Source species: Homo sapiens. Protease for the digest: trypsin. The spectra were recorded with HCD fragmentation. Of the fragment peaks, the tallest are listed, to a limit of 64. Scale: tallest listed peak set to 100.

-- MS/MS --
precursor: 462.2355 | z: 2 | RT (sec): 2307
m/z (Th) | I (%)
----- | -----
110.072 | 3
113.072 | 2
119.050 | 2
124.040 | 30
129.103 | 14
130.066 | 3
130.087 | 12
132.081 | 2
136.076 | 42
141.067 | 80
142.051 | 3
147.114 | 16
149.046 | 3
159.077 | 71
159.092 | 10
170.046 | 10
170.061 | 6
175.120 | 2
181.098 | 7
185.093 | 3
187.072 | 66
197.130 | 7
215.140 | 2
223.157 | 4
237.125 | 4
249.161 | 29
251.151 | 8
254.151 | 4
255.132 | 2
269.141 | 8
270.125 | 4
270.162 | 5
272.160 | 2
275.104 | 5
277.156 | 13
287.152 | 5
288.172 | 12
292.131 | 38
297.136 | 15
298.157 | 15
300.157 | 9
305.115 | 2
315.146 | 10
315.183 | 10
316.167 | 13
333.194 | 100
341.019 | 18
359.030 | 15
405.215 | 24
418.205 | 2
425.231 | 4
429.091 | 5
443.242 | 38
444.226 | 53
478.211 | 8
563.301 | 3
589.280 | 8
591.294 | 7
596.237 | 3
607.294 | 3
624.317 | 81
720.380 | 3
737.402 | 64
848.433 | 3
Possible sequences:
1. GELYQWK, probability 95%
Modifications: none
Monoisotopic mass: 922.4549 Da
Error: +1.7 ppm
Share of listed intensity explained: 70%
Bond coverage: 4 of 6
From protein: E3 ubiquitin-protein ligase UBR5 (UBR5, O95071)
Position in protein: 388-394
Observed mass: 922.456 Da
Order not shown by the fragments: G1-E2, Y4-Q5
Assigned peaks:
y2+ 333.194
y4+ 624.317
a2+ 159.077
b2+ 187.072
y5+ 737.402
y3-NH3+ 444.226
imm. Y 136.076
y3-H2O+ 443.242
int. YQ 292.131
int. LY-CO 249.161
int. LYQ 405.215
y1+ 147.114
y1-H2O+ 129.103
y2-NH3+ 316.167
int. LY 277.156
y1-NH3+ 130.087
imm. W 159.092
int. QW 315.146
y2-H2O+ 315.183
b3+ 300.157
int. YQW 478.211
int. LYQW 591.294
int. QW-CO 287.152
y4-NH3+ 607.294
y5-NH3+ 720.380
y6-H2O+ 848.433
a3+ 272.160